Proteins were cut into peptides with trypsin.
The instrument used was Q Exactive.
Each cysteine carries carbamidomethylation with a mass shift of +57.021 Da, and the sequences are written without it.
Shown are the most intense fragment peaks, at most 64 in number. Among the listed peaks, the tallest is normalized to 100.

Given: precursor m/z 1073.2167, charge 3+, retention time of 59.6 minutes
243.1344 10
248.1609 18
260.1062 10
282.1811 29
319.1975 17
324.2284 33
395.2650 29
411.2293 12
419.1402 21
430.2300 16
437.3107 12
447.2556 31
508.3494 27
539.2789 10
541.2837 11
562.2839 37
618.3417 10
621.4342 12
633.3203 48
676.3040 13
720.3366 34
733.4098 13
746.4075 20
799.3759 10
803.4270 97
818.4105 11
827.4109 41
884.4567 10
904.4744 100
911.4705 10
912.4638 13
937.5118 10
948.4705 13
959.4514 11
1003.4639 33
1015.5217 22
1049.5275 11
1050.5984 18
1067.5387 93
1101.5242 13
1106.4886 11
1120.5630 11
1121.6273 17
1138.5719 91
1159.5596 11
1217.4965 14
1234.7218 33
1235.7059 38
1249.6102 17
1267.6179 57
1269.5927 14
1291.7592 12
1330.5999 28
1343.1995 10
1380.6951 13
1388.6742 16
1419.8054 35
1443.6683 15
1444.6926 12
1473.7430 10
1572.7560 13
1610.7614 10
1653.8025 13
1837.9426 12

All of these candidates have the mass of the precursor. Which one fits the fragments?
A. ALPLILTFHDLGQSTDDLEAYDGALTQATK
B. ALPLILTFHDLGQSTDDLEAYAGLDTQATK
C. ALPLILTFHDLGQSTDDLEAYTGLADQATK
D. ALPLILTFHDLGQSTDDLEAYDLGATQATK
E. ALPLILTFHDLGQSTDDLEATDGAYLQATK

(C)
In terms of matched b and y ions, the counts are 18 for A, 18 for B, 21 for C, 18 for D and 17 for E.

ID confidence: confident
What each peak is:
int. LE 243.1344
y2 248.1609
b3 282.1811
y3 319.1975
int. LPL 324.2284
b4 395.2650
int. STDD 419.1402
y4-NH3 430.2300
int. LPLI 437.3107
y4 447.2556
b5 508.3494
y5 562.2839
b6 621.4342
y6 633.3203
y7 746.4075
y8 803.4270
y9 904.4744
y10-H2O 1049.5275
y10 1067.5387
y11-H2O 1120.5630
b10 1121.6273
y11 1138.5719
b11 1234.7218
y12-H2O 1249.6102
y12 1267.6179
y13 1380.6951
b13 1419.8054
y15 1610.7614
b17 1837.9426